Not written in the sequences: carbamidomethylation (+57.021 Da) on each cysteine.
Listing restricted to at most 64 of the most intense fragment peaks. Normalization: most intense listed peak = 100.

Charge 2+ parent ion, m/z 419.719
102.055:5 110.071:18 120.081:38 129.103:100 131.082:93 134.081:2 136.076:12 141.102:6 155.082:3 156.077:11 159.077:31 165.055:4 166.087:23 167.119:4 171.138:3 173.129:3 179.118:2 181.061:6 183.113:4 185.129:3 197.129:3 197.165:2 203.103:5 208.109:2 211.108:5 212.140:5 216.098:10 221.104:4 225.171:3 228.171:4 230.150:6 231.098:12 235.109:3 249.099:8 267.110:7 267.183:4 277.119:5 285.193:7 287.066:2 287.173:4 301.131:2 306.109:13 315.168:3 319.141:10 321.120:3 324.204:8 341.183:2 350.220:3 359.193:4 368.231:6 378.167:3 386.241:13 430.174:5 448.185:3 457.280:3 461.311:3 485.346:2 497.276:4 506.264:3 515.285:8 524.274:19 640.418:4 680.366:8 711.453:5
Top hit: SAGVKTEF (confidence 0.95)
Mods: none; Monoisotopic mass: 837.4232 Da; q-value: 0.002; Protein: DNA polymerase V (CELE_K04C2.2, Q21210); Precursor neutral mass: 837.423 Da; Peptide ends: one end was not made by the enzyme; Order taken from the database: S1-A2, K5-E7
Peak identities:
* 102.06 = immonium E
* 120.08 = immonium F
* 131.08 = a2
* 159.08 = b2
* 166.09 = y1
* 216.10 = b3
* 277.12 = y2-H2O
* 285.19 = int GVK
* 287.17 = a4
* 315.17 = b4
* 341.18 = int KTE-H2O
* 359.19 = int KTE
* 378.17 = y3-H2O
* 386.24 = int GVKT
* 506.26 = y4-H2O
* 524.27 = y4
* 680.37 = y6

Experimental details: Sampled organism(s): Caenorhabditis elegans. Sample details: strain: syp-4::ha(ie29); gfp::cosa-1(meIs8); genotype: HA-tagged SYP-4, GFP-tagged COSA-1; material: meiotic nuclei from germline; time: young adult (48 hours after L1); medium: peptone-enriched nematode growth medium with E. coli OP50; treatment: bait: anti-HA antibody (SYP-4::HA); extract: anti-HA immunoprecipitation, in-gel digestion. Protein digestion was performed with chymotrypsin.